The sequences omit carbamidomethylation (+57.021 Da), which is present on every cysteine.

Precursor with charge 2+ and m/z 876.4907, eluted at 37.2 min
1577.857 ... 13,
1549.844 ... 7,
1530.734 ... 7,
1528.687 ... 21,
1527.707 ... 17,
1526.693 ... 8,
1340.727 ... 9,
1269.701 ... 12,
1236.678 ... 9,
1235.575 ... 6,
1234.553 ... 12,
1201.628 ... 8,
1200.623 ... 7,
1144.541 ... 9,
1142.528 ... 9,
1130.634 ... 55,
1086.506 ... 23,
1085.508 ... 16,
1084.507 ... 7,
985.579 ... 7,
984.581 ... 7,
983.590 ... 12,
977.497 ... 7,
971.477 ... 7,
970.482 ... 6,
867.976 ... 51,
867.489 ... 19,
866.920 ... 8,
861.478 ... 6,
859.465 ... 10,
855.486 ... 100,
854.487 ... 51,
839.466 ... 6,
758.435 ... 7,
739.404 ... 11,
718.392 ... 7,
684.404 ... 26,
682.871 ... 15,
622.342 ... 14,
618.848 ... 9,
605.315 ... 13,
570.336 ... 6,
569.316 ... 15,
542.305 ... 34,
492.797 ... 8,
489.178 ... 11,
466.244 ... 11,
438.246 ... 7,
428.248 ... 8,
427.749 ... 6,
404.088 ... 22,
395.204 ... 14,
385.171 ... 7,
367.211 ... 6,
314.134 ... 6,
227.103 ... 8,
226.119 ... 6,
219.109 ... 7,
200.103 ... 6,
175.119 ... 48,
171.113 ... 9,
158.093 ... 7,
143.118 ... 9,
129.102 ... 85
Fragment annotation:
175.119 y1
1130.634 y11
395.204 b4
466.244 b5
622.342 b6
569.316 b11^2
1236.678 b12
618.848 b12^2
682.871 b13^2
718.392 b14^2
1577.857 b16
158.093 y1-NH3
1269.701 y12-NH3
739.404 y14-NH3^2
605.315 b6-NH3
859.465 b9-H2O
367.211 a4
438.246 a5
867.489 parent-H2O^2
867.976 parent-NH3^2
Possible sequences:
  SGLHARPASLFVQAAAR (99%)
Modifications: none
Elemental formula: C77H126N26O21
Calculated monoisotopic mass: 1750.9591 Da
Matched intensity: 35%
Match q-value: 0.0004

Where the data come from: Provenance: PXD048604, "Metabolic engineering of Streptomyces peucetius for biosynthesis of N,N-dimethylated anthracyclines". The sample was prepared from Streptomyces peucetius subsp. caesius. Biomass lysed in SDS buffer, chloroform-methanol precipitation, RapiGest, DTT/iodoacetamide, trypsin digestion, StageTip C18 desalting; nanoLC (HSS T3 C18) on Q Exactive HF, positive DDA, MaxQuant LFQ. Proteins were digested with trypsin. Recorded with HCD fragmentation (instrument: Q Exactive HF).